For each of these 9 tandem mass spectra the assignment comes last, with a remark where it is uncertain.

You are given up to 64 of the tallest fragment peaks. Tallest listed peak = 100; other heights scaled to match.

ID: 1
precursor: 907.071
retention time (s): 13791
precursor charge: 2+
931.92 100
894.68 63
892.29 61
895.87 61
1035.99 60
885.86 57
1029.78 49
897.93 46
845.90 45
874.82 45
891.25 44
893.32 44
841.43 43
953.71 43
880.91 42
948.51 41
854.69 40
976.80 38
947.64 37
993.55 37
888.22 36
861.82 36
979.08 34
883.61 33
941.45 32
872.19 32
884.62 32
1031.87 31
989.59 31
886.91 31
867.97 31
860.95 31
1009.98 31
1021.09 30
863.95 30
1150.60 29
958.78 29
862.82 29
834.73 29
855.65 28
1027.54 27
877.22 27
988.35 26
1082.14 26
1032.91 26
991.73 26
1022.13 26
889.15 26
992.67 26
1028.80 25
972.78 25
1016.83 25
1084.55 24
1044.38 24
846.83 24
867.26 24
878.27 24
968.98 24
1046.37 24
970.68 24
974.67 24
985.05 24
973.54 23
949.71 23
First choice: unassigned

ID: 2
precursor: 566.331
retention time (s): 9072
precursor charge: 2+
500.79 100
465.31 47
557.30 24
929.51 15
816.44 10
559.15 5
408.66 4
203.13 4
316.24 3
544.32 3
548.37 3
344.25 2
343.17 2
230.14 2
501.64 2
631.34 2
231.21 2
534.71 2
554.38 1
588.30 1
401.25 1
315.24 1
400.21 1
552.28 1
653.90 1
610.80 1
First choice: [+229.1629]-TNVSGGAIAL
Reliability: very likely
Mods: a TMT 6/10/11-plex tag on the N-terminus | Termini: one end was not made by the enzyme | Residues the ladder does not order: T1-V3, G5-A7, A9-L10
What each peak is:
precursor-H2O^2+: 557.30
b8: 929.51
b7: 816.44
y2: 203.13
y3: 316.24
b3: 544.32
b4: 631.34

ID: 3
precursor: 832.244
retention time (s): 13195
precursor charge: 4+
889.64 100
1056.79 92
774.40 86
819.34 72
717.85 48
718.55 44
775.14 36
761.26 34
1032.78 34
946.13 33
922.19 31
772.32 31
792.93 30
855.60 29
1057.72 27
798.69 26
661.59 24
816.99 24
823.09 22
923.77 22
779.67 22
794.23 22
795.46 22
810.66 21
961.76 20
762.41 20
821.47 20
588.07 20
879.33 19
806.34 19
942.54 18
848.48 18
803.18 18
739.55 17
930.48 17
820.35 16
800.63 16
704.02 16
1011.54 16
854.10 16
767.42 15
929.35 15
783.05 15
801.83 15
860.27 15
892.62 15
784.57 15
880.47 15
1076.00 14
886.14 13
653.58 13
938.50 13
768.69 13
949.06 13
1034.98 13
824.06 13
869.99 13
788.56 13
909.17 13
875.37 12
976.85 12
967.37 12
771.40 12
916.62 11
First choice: [+229.1629]-NVNIFK[+229.1629]FIIPNVVK[+229.1629]YSPQC[+57.0215]K[+229.1629] at M+1
Reliability: likely
Other possibilities: [+229.1629]-NVN[+0.9840]IFK[+229.1629]FIIPNVVK[+229.1629]YSPQC[+57.0215]K[+229.1629] - long shot; [+229.1629]-N[+0.9840]VNIFK[+229.1629]FIIPNVVK[+229.1629]YSPQC[+57.0215]K[+229.1629] - long shot; [+229.1629]-NVNIFK[+229.1629]FIIPN[+0.9840]VVK[+229.1629]YSPQC[+57.0215]K[+229.1629] - long shot
What each peak is for the first candidate:
y11^2+: 889.64
b9^2+: 774.40
y14^3+ or b8^2+: 717.85
y4: 761.26
y12^2+: 946.13
b14^3+: 772.32
b7^2+: 661.59
b10^2+: 823.09
y4 13C: 762.41
y5: 848.48
y6: 1011.54

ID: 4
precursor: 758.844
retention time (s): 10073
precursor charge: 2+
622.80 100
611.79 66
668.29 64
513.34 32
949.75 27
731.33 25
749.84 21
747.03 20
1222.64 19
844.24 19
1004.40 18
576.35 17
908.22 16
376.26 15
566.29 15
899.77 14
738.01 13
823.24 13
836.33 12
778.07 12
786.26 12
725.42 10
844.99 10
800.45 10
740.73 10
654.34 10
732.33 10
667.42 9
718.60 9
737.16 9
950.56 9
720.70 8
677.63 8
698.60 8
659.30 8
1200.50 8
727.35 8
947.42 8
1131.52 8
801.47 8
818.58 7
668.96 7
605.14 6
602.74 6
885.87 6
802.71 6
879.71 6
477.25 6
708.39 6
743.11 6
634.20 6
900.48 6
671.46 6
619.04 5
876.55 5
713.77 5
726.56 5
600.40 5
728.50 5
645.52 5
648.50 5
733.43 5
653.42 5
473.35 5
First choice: [+229.1629]-SPVSMSEDC[+57.0215]LY
Reliability: near certain
Mods: a TMT 6/10/11-plex tag on the N-terminus and carbamidomethylation on C9 | Termini: one end was not made by the enzyme | Residues the ladder does not order: P2-V3, D8-C9, L10-Y11
What each peak is:
b3: 513.34
b5: 731.33
precursor-H2O^2+: 749.84
b9: 1222.64
y8: 1004.40
y6: 786.26
b6-H2O: 800.45
b5 13C: 732.33
y10: 1200.50
b7: 947.42
b6: 818.58
b4: 600.40

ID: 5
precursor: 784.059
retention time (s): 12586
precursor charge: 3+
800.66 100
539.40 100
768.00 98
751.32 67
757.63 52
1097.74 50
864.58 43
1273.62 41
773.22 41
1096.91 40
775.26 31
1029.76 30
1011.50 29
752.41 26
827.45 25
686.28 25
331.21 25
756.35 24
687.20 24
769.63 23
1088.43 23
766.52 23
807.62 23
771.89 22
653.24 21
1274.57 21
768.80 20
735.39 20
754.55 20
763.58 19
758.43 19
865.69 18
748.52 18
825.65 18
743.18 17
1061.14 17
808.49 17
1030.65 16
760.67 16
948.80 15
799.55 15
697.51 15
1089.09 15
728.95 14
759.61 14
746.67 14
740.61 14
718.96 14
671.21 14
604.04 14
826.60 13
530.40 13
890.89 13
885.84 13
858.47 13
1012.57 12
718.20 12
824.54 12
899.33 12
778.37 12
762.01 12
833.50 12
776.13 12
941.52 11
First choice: [+229.1629]-SMTSDIFFDNFIISGDRR
Reliability: likely
What each peak is:
y13^2+: 800.66
y9^2+: 539.40
b11^2+: 768.00
b5: 751.32
b6: 864.58
b9: 1273.62
b7: 1011.50
b5 13C: 752.41
y2: 331.21
b17^2+: 1088.43
b9 13C: 1274.57
b6 13C: 865.69
b7 13C: 1012.57
b12^2+: 824.54
precursor-H2O^3+: 778.37

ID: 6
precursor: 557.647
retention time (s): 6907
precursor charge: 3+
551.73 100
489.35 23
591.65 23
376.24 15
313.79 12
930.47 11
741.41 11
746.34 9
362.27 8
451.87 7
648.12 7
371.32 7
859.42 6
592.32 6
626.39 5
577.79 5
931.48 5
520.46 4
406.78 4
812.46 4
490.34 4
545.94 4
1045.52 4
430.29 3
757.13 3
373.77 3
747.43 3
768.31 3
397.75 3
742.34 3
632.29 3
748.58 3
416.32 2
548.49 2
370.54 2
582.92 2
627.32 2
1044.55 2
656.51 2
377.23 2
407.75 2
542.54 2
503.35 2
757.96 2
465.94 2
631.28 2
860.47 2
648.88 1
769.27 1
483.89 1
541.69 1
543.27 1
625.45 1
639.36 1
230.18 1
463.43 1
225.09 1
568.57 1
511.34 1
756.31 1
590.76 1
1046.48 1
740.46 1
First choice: [+229.1629]-LC[+57.0215]ENIAN[+0.9840]HLK[+229.1629]
Reliability: near certain
Mods: a TMT 6/10/11-plex tag on the N-terminus, carbamidomethylation on C2, deamidation on N7 and a TMT 6/10/11-plex tag on K10 | Residues the ladder does not order: L1-E3
What each peak is:
precursor-H2O^3+: 551.73
y2: 489.35
b8^2+: 591.65
y1: 376.24
y3^2+: 313.79
b6: 930.47
y4: 741.41
b4: 746.34
y4^2+: 371.32
b5: 859.42
y3: 626.39
b6 13C: 931.48
y7^2+: 520.46
y5^2+: 406.78
y5: 812.46
y2 13C: 490.34
b7: 1045.52
b5^2+: 430.29
b4 13C: 747.43
y4 13C: 742.34
b3: 632.29
y3 13C: 627.32
y1 13C: 377.23
b5 13C: 860.47
b7 13C: 1046.48

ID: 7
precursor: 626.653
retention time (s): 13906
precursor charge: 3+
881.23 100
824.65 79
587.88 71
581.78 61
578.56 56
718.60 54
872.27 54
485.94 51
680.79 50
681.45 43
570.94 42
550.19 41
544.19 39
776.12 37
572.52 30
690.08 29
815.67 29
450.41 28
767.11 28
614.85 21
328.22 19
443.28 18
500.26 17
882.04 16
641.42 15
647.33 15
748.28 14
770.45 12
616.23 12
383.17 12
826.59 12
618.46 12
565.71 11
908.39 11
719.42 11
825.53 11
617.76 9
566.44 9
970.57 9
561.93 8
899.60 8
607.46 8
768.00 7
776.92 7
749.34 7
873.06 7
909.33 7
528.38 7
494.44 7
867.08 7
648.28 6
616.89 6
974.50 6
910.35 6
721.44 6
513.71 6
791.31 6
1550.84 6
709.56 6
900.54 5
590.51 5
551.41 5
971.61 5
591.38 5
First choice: [+229.1629]-NLAIEEAC[+57.0215]TFGDPIV
Reliability: very likely
Mods: a TMT 6/10/11-plex tag on the N-terminus and carbamidomethylation on C8 | Termini: one end was not made by the enzyme | Residues the ladder does not order: N1-A3
What each peak is:
b14^2+: 881.23
b13^2+: 824.65
b11^2+: 718.60
b14-H2O^2+: 872.27
b7^2+: 485.94
b10-H2O^2+: 680.79
b12^2+: 776.12
b10^2+: 690.08
b13-H2O^2+: 815.67
b6^2+: 450.41
b12-H2O^2+: 767.11
y3: 328.22
y4: 443.28
y5: 500.26
b4: 641.42
y6: 647.33
y7: 748.28
b5: 770.45
b9^2+: 616.23
b8^2+: 565.71
y8: 908.39
b7: 970.57
b6: 899.60
b9-H2O^2+: 607.46
y7 13C: 749.34
y8 13C: 909.33
b3: 528.38
y6 13C: 648.28
b12: 1550.84
b11-H2O^2+: 709.56
b6 13C: 900.54
b7 13C: 971.61

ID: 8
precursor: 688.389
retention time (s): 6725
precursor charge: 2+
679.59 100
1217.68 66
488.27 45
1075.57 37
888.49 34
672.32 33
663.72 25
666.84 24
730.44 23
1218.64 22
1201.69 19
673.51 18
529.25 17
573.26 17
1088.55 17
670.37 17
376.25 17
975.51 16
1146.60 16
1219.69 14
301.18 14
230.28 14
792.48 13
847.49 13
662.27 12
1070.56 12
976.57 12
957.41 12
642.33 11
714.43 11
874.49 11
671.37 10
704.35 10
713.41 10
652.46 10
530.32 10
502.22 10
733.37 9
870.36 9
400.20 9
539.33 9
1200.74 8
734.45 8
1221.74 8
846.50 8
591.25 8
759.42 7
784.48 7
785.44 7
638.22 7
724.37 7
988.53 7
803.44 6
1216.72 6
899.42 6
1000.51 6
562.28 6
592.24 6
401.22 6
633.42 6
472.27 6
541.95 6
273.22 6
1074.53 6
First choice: [+229.1629]-ASNAVSESLIR
Reliability: near certain
Mods: a TMT 6/10/11-plex tag on the N-terminus | Termini: one end was not made by the enzyme | Residues the ladder does not order: none
What each peak is:
precursor-H2O^2+: 679.59
y4: 488.27
y10: 1075.57
b7: 888.49
b5: 672.32
b10: 1201.69
b5 13C: 673.51
b4: 573.26
b9: 1088.55
b8: 975.51
b1: 301.18
b9-H2O: 1070.56
b8 13C: 976.57
b8-H2O: 957.41
y8: 874.49
y6: 704.35
b3: 502.22
b7-H2O: 870.36
b6: 759.42
y9: 988.53
y7: 803.44
y3: 401.22
a1: 273.22

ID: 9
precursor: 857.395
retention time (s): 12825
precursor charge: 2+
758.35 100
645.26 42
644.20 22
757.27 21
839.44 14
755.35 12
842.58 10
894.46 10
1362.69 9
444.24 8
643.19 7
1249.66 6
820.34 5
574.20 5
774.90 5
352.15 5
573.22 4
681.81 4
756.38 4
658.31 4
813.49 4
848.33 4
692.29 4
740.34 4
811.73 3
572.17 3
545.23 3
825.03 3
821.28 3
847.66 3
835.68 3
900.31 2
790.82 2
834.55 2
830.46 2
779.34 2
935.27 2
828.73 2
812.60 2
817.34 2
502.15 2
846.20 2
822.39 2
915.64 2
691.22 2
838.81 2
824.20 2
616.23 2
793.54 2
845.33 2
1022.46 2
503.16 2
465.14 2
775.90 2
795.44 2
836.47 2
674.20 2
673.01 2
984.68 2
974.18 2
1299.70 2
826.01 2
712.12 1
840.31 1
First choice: [+229.1629]-EYGISDPEEIM[+15.9949]W
Reliability: likely
What each peak is:
b6: 894.46
b10: 1362.69
b9: 1249.66
y6: 820.34
y2: 352.15
b4: 692.29
y6 13C: 821.28
b5: 779.34
y7: 935.27

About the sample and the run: Organism of origin: Rattus norvegicus. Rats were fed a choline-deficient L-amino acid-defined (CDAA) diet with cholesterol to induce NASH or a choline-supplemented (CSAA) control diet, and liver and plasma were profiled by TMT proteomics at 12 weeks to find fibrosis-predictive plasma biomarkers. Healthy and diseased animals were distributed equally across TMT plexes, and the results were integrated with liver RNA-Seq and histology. Sample conditions: strain: Han Wistar (RjHan:WI); time: 12 weeks on diet; diet: CDAA and CSAA animals mixed in one TMT plex. The digest was prepared with trypsin. The measurements used Orbitrap Fusion Lumos as the mass spectrometer and CID for fragmentation. Fragment masses are of low resolution, good to about 0.5 m/z.